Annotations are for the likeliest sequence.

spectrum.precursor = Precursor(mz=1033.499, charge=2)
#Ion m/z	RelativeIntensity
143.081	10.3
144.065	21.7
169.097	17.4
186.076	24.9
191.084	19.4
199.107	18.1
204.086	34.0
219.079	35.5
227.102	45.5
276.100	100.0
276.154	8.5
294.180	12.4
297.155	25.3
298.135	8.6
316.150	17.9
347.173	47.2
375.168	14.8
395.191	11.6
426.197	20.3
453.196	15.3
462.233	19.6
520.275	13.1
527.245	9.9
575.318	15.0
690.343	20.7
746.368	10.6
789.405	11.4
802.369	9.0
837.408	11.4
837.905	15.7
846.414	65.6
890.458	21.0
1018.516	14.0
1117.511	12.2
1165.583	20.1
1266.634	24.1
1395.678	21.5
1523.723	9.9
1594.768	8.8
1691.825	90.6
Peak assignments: 276.154 -> y_2 | 462.233 -> y_3 | 575.318 -> y_4 | 690.343 -> y_5 | 789.405 -> y_6 | 890.458 -> y_7 | 1018.516 -> y_8 | 1165.583 -> y_9 | 1266.634 -> y_10 | 1395.678 -> y_11 | 1523.723 -> y_12 | 1594.768 -> y_13 | 1691.825 -> y_14 | 846.414 -> y_14++ | 219.079 -> b_2 | 276.100 -> b_3 | 375.168 -> b_4 | 837.408 -> y_14-H2O++ | 837.905 -> y_14-NH3++ | 191.084 -> a_2 | 347.173 -> a_4 | 169.097 -> int(PA) | 297.155 -> int(PAQ) | 316.150 -> int(TVD) | 426.197 -> int(PAQE) | 527.245 -> int(PAQET)
Call: SMGVPAQETFQTVDLWEK (0.99)
Modifications: none | Theoretical neutral mass: 2064.9826 Da | Share of listed intensity explained: 73% | Cleavages seen: 15 of 17

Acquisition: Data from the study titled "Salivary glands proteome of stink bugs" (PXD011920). Salivary glands of four mature females per species dissected, sonicated in extraction buffer, centrifuged; reduced, alkylated, 2D Clean-Up Kit, in-solution trypsin digestion; nanoLC-ESI Q Exactive Plus, positive mode. Sample conditions: material: salivary glands (mature females); extract: soluble protein, trypsin digest. The protease here was trypsin. Acquired on Q Exactive Plus.